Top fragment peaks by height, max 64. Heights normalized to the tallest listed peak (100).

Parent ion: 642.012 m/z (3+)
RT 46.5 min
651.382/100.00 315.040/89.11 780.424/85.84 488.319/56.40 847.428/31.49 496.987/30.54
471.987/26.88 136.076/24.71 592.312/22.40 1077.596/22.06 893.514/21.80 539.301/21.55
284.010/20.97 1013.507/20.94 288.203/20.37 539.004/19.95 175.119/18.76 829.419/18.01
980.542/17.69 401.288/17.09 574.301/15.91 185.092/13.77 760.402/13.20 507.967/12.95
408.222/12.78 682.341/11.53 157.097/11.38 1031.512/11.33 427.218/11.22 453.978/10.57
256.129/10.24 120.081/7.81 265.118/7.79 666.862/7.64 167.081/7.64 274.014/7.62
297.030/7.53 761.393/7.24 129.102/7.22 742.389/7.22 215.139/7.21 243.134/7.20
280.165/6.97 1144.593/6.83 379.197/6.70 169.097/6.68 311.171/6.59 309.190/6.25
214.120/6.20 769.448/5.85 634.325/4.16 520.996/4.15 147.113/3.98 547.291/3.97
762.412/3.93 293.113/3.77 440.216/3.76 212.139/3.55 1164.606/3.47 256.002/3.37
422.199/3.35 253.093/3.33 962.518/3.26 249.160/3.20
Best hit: VGGPPPSPASPSIQ[Deamidated]YSILR (confidence 0.99)
Chemical formula: C87H138N22O27 | Calculated monoisotopic mass: 1923.0102 Da | Intensity explained: 70% | Backbone bonds with an ion: 15 of 18 | Neutral mass: 1923.014 Da
Ions assigned:
651.38 y5
780.42 y6
488.32 y4
847.43 b10
136.08 Imm-Y
592.31 b7
1077.60 y9
893.51 y7
539.30 y9++
1013.51 b12-H2O
288.20 y2
175.12 y1
829.42 b10-H2O
980.54 y8
401.29 y3
574.30 b7-H2O
185.09 internal PS
760.40 b9
408.22 b5
157.10 b2
1031.51 b12
427.22 internal PSIQ[Deamidated]
256.13 internal SPA
265.12 internal Q[Deamidated]Y-CO
666.86 y12++
167.08 internal PS-H2O
129.10 a2
742.39 b9-H2O
215.14 internal IQ[Deamidated]-CO
243.13 internal IQ[Deamidated]
1144.59 b13
379.20 internal PPPS
169.10 internal PA
311.17 b4
214.12 b3
547.29 internal PPPSPA
762.41 y6-H2O
293.11 internal Q[Deamidated]Y
440.22 internal PSPAS
962.52 y8-H2O

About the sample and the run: This sample is of Homo sapiens origin. Fragmented by HCD.